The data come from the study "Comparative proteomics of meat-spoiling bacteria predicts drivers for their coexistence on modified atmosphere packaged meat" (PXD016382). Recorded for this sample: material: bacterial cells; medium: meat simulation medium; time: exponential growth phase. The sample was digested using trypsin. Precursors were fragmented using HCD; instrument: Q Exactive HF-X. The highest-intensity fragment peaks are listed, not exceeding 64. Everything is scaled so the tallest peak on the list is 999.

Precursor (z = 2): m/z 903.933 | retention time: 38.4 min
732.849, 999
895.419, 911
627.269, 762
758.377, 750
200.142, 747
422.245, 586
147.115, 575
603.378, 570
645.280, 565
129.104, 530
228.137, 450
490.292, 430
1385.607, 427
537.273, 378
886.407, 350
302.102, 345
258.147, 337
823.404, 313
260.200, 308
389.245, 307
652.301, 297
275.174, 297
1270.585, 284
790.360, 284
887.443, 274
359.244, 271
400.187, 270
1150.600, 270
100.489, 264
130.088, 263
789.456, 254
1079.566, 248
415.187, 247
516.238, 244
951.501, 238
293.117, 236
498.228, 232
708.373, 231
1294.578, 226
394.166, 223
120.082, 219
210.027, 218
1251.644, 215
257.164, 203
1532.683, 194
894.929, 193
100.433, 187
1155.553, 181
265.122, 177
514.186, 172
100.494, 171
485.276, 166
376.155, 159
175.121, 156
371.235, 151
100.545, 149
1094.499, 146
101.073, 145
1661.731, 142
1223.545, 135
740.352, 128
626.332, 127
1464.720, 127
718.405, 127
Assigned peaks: 147.115 (y1 +K), 275.174 (y2 +Q), 422.245 (y3 +F), 537.273 (y4 +D), 652.301 (y5 +D), 1094.499 (y9), 1223.545 (y10 +E), 1294.578 (y11 +A), 732.849 (y13(2+) +GL), 790.360 (y14(2+) +D), 228.137 (b2 +NL), 400.187 (b4 +DG), 1155.553 (b11), 1270.585 (b12 +D), 1385.607 (b13 +D), 1532.683 (b14 +F), 129.104 (y1-18), 130.088 (y1-17), 257.164 (y2-18), 258.147 (y2-17), 200.142 (a2), 894.929 (prec-18(2+)), 895.419 (prec-17(2+)), 101.073 (imm(Q)), 120.082 (imm(F))
Best hit: NLDGLAENRGDDDFQK
Assignment confidence: very high
Modified residues: none
Intensity explained: 47%
Bonds covered: 11 of 15
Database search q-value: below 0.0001
Measured neutral mass: 1805.851 Da
Order taken from the database: N1-L2, N8-D11